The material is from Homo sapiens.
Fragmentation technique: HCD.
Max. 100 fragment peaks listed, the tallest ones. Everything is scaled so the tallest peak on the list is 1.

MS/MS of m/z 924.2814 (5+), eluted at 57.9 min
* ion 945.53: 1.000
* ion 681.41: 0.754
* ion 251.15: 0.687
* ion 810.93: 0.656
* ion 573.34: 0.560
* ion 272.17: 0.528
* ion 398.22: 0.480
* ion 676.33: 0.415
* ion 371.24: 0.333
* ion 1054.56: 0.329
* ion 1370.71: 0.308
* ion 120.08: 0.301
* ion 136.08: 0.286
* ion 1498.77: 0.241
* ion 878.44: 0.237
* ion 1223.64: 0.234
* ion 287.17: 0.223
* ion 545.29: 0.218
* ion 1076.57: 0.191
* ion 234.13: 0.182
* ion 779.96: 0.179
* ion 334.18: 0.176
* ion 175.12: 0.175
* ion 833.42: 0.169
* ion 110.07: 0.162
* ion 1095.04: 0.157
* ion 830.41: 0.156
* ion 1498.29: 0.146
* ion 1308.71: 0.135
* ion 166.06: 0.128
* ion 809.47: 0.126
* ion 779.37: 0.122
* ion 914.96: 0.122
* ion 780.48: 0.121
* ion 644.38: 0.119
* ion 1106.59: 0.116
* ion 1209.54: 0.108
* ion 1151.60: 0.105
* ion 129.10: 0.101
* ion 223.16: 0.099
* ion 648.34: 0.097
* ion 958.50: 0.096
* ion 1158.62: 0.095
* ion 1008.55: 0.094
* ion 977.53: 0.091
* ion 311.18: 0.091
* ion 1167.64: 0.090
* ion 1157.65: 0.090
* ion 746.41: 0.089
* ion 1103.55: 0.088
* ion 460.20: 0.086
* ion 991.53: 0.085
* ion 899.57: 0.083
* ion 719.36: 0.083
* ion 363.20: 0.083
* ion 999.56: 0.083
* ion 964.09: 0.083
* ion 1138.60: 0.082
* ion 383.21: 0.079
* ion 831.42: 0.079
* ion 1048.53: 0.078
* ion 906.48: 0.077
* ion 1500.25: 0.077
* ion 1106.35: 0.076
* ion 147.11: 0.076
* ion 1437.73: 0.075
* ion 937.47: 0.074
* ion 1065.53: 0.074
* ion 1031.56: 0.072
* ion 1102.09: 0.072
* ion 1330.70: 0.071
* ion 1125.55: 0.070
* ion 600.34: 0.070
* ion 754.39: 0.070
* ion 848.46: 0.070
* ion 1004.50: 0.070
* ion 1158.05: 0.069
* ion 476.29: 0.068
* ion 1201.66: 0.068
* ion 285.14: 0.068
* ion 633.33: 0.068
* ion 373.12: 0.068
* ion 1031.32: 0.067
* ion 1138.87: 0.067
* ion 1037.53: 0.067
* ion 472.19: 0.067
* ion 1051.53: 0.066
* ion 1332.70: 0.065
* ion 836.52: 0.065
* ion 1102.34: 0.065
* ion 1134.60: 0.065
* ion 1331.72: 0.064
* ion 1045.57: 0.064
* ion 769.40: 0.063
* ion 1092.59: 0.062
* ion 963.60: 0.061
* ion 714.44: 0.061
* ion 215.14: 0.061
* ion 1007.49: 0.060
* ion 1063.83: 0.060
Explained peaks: y1 at 175.12; y3 at 363.20; y4 at 476.29; y5 at 573.34; y5 2+ at 287.17; y6 at 644.38; y8 at 848.46; y9 at 945.53; y10 at 1076.57; y11 at 1223.64; y12 at 1370.71; y13 2+ at 754.39; y14 2+ at 810.93; b26 3+ at 999.56; internal-LHF at 398.22; internal-LHFF at 545.29; immonium H at 110.07; immonium F at 120.08
Best match: TTC[+57.0215]LRFPGQLNADLRKLAVNMVPFPRLHFFMPGFAPLTSR at M+1
Confidence in the match: weak
Other candidates: TTC[+57.0215]LRFPGQLN[+0.9840]ADLRKLAVNMVPFPRLHFFMPGFAPLTSR (very weak); TTC[+57.0215]LRFPGQLNADLRKLAVN[+0.9840]MVPFPRLHFFMPGFAPLTSR (very weak); TTC[+57.0215]LRFPGQ[+0.9840]LNADLRKLAVNMVPFPRLHFFMPGFAPLTSR (very weak)
Neutral mass: 4616.371 Da (M+1 peak)